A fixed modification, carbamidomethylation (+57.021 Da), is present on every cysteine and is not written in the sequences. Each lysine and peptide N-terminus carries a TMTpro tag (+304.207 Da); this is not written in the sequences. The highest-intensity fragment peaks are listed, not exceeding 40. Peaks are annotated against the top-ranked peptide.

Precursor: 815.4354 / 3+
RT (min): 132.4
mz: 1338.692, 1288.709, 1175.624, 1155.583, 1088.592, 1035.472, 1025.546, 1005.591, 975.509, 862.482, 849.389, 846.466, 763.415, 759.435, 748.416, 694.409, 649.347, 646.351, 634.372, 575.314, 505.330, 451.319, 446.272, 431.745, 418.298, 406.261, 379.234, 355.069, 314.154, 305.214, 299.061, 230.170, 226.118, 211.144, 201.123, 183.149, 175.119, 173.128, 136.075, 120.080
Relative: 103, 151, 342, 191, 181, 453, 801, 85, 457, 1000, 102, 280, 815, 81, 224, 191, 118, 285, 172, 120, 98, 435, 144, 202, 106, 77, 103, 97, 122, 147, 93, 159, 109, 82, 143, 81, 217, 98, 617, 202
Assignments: 175.119 (y(1) +R) | 446.272 (y(4) +VTA) | 575.314 (y(5) +E) | 646.351 (y(6) +A) | 759.435 (y(7) +L) | 846.466 (y(8) +S) | 975.509 (y(9) +E) | 1088.592 (y(10) +I) | 1175.624 (y(11) +S) | 1288.709 (y(12) +L) | 406.261 (b(1) +T) | 505.330 (b(2) +V) | 634.372 (b(3) +E) | 763.415 (b(4) +E) | 862.482 (b(5) +V) | 1025.546 (b(6) +Y) | 1338.692 (b(9)-H2O) | 173.128 (int. LS-CO) | 201.123 (int. LS) | 136.075 (imm(Y)) | 305.214 (whole tag)
What it could be:
1. TVEEVYMLSIESLAEVTAR 0.99
Modified residues: only the fixed ones; Molecular formula: C101[13C]7H179N23[15N]2O36S; Calculated mass: 2443.2841 Da; Matched intensity: 67%; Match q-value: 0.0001; From protein: Protein Noxp20 (Fam114a1, Q9D281); Species: Mus musculus; Observed mass: 2443.284 Da; Residues whose order the peaks leave open: V16-A18

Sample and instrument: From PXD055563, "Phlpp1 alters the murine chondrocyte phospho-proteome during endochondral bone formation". Species sampled: Mus musculus. Recorded for this sample: material: chondrocytes; extract: total protein (unenriched); fraction: 04. Protein digestion was performed with trypsin. Tandem mass spectra were obtained on Orbitrap Fusion Lumos.